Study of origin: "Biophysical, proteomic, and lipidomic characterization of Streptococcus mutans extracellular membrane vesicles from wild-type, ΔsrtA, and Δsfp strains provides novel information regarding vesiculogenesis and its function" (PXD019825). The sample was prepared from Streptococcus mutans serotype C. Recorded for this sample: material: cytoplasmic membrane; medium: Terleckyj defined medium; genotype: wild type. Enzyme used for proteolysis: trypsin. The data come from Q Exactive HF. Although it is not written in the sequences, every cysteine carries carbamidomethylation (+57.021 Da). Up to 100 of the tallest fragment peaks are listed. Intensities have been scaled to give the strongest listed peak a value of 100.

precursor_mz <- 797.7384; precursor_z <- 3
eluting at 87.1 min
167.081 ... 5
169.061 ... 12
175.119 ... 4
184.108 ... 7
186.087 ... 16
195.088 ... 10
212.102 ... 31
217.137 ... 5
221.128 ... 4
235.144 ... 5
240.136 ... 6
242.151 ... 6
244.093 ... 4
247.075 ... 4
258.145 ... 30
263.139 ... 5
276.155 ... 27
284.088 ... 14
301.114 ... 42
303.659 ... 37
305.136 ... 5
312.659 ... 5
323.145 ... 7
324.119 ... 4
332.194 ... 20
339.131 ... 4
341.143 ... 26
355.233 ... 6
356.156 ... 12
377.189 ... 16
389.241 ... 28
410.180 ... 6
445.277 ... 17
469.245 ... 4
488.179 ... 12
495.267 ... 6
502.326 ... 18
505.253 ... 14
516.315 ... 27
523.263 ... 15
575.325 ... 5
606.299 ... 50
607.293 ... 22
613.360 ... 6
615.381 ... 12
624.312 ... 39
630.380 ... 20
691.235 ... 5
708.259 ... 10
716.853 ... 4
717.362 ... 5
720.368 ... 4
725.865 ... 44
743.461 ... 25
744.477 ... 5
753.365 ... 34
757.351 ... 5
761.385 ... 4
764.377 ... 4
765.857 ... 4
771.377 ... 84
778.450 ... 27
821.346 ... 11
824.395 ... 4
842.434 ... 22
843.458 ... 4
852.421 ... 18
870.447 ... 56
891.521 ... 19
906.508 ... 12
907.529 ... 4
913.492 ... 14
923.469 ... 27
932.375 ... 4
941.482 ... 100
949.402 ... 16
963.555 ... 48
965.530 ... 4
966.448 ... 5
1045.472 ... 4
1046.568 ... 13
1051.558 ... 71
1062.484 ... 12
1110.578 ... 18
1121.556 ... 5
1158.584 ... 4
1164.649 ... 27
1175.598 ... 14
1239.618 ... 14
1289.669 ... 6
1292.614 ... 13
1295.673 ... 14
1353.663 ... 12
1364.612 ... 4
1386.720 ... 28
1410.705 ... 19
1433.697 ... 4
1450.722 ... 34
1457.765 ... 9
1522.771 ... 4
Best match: HGQSITFVAPNEM[+15.9949]GYLQIIEK
Reliability: very strong, 99%
Competing matches: n/a
Modifications: oxidation on M13; Molecular formula: C107H167N27O33S; Precursor error: -0.3 ppm; Bond coverage: 17 of 20; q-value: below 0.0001; Residues whose order the peaks leave open: H1-G2, G14-Y15, E20-K21
Fragment matches:
* 276.155 = y2
* 389.241 = y3
* 502.326 = y4
* 630.380 = y5
* 743.461 = y6
* 963.555 = y8
* 1110.578 = y9
* 1239.618 = y10
* 1353.663 = y11
* 1450.722 = y12
* 725.865 = y12++
* 761.385 = y13++
* 195.088 = b2
* 323.145 = b3
* 410.180 = b4
* 523.263 = b5
* 624.312 = b6
* 312.659 = b6++
* 771.377 = b7
* 870.447 = b8
* 941.482 = b9
* 258.145 = y2-H2O
* 613.360 = y5-NH3
* 1289.669 = y11-CH4SO
* 1386.720 = y12-CH4SO
* 1433.697 = y12-NH3
* 716.853 = y12-H2O++
* 717.362 = y12-NH3++
* 1457.765 = y13-CH4SO
* 305.136 = b3-H2O
* 505.253 = b5-H2O
* 606.299 = b6-H2O
* 607.293 = b6-NH3
* 303.659 = b6-H2O++
* 753.365 = b7-H2O
* 377.189 = b7-H2O++
* 852.421 = b8-H2O
* 923.469 = b9-H2O
* 495.267 = a5
* 913.492 = a9
* 184.108 = int(PN-CO)
* 212.102 = int(PN)
* 242.151 = int(LQ)
* 244.093 = int(NE)
* 341.143 = int(PNE)
* 355.233 = int(LQI)
* 488.179 = int(PNEM[+15.9949])
Probable co-eluting peptide: GQDMICIYVAIGQK (2+), giving b2 186.087, b3 301.114, y3 332.194, y4 445.277, y5 516.315, y6 615.381, y7 778.450, y9 1051.558, y10 1164.649, y12 1410.705